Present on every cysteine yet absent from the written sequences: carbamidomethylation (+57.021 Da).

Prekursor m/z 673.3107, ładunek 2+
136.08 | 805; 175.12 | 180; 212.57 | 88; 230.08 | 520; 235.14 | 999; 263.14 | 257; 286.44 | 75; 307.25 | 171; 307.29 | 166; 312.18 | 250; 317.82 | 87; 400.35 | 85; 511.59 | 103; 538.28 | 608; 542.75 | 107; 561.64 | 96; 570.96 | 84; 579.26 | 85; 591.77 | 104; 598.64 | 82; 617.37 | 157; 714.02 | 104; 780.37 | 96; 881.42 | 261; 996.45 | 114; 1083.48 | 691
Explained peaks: y_1 = 175.12 | y_2 = 312.18 | y_4 = 538.28 | y_6 = 780.37 | y_7 = 881.42 | y_8 = 996.45 | y_9 = 1083.48 | y_10++ = 591.77 | b_2 = 263.14 | a_2 = 235.14 | imm. Y = 136.08
Best candidate: YVSDTNQPEHR - 0.99
PTMs: none; Chemical formula: C56H84N18O21; Monoisotopic mass: 1344.6058 Da; Precursor mass error: +0.7 ppm; Explained intensity: 68%; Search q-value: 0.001; Species: Ixodes ricinus; Measured neutral mass: 1344.607 Da

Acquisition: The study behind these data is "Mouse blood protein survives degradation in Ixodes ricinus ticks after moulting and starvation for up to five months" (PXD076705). Source species: Ixodes ricinus. The study asks whether mouse blood proteins taken up by Ixodes ricinus larvae persist through moulting into nymphs and during later starvation, which is relevant to alpha-Gal sensitisation by ticks. Larvae were fed on mice and moulted into nymphs, and pooled nymphs were analysed at 0, 10 and 20 weeks of starvation. Unfed larvae served as the negative control. Digestion of the proteins employed trypsin. Instrument: Q Exactive HF (fragmentation by HCD).